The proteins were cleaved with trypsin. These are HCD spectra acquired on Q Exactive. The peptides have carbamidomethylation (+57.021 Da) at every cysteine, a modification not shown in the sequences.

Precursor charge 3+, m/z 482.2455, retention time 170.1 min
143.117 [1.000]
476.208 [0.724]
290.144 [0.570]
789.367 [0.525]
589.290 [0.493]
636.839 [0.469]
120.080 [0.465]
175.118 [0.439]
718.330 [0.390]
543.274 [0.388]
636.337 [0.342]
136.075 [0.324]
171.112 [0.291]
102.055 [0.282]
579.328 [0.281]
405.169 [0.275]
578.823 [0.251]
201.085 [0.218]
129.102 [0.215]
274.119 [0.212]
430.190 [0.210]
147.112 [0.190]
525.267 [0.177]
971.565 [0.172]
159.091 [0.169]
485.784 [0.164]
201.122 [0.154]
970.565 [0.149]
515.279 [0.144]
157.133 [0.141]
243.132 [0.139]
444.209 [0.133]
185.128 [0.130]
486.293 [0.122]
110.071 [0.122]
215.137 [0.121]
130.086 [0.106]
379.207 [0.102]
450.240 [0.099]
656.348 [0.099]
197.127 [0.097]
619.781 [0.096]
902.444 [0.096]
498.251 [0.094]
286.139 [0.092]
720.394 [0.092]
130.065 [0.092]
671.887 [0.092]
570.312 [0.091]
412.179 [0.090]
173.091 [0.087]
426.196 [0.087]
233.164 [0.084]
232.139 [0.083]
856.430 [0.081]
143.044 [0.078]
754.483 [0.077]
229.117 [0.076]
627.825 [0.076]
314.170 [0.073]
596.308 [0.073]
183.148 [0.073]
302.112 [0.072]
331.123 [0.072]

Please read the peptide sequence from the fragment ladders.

With a charge of 3+, the precursor at m/z 482.2455 amounts to 1443.715 Da as a neutral molecule.

y series, C-terminal residue first, counted from water plus a proton (19.018):
y1 175.118: +156.100 = R
y2 290.144: +115.026 = D
y3 405.169: +115.025 = D
y4 476.208: +71.039 = A
y5 589.290: +113.082 = L/I
y6 718.330: +129.040 = E
y7 789.367: +71.037 = A
y8 902.444: +113.077 = L/I
Step from the last y ion to MH+: 542.28 = a gap (residues unknown)

b series read N-terminus first; origin at a proton (1.007):
b2 171.112: +170.105 = maybe A + V, or G + L/I; order not shown
b ion 444.209: +273.097 = maybe C(+57.02) + L/I, or S + W; order not shown
b ion 543.274: +99.065 = V
b ion 856.430: +313.156 = a gap (residues unknown)

Sequence with mass gaps: [170.105][273.097]VLAELADDR. Any L could be I.

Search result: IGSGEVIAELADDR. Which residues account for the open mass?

IG accounts for the 170.105 gap (calc. 170.106).
SGE accounts for the 273.097 gap (calc. 273.096).
Its calculated mass is 1443.721 Da, and the precursor gives 1443.715.

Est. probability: 99%
Annotated peaks:
- 102.055: E immonium
- 143.117: a2
- 157.133: int(IA-CO)
- 171.112: b2
- 173.091: int(AE-CO)
- 175.118: y1
- 185.128: int(IA)
- 201.085: int(AE)
- 201.122: int(EV-CO)
- 215.137: int(EL-CO)
- 229.117: int(EV)
- 243.132: int(EL)
- 286.139: int(GEV)
- 290.144: y2
- 314.170: int(IAE)
- 331.123: int(GSGE)
- 405.169: y3
- 426.196: b5-H2O
- 444.209: b5
- 476.208: y4
- 515.279: a6
- 525.267: b6-H2O
- 543.274: b6
- 589.290: y5
- 718.330: y6
- 789.367: y7
- 856.430: b9
- 902.444: y8